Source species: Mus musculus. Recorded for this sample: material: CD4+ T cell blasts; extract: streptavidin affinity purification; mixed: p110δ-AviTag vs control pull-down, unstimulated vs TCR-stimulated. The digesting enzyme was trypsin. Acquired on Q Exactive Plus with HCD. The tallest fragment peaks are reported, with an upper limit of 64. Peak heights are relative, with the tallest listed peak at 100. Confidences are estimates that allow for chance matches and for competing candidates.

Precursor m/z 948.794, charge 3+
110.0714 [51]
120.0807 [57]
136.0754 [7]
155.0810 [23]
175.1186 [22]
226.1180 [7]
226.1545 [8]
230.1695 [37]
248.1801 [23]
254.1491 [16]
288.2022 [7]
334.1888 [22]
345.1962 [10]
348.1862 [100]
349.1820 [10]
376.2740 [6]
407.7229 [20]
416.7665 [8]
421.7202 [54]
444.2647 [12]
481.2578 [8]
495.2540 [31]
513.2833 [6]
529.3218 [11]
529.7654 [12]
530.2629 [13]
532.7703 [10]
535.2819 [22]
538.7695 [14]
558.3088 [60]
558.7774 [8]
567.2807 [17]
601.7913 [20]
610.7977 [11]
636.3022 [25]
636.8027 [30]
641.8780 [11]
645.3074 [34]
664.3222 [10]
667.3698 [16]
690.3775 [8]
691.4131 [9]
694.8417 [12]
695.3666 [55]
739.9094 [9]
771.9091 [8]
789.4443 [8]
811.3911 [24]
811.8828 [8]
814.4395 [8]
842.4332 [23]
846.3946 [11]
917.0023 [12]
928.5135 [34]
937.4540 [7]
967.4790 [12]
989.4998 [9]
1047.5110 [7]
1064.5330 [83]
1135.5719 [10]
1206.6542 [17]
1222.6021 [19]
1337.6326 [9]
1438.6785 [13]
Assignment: [TMT6plex]-DVNHFFSGSSVTDSAPGVFESVSSR
Chance of being right: 99%
Also possible: -
Modifications: a TMT 6/10/11-plex tag on the N-terminus
Molecular formula: C121[13C]4H187N32[15N]O43
Share of listed intensity explained: 76%
Measured neutral mass: 2843.360 Da
Peak annotations:
175.1186: y(1)
349.1820: y(3)
535.2819: y(5)
664.3222: y(6)
811.3911: y(7)
967.4790: y(9)
1064.5330: y(10)
532.7703: y(10)²⁺
1135.5719: y(11)
1222.6021: y(12)
1337.6326: y(13)
1438.6785: y(14)
345.1962: b(1)
444.2647: b(2)
558.3088: b(3)
695.3666: b(4)
348.1862: b(4)²⁺
842.4332: b(5)
421.7202: b(5)²⁺
989.4998: b(6)
495.2540: b(6)²⁺
538.7695: b(7)²⁺
567.2807: b(8)²⁺
610.7977: b(9)²⁺
811.8828: b(13)²⁺
1047.5110: y(10)-NH3
529.7654: b(7)-H2O²⁺
601.7913: b(9)-H2O²⁺
645.3074: b(10)-H2O²⁺
694.8417: b(11)-H2O²⁺
846.3946: b(14)-H2O²⁺
667.3698: a(4)
814.4395: a(5)
155.0810: internal PG
226.1180: internal APG
254.1491: internal PGV
530.2629: internal PGVFE
110.0714: Imm-H
120.0807: Imm-F
230.1695: cleaved tag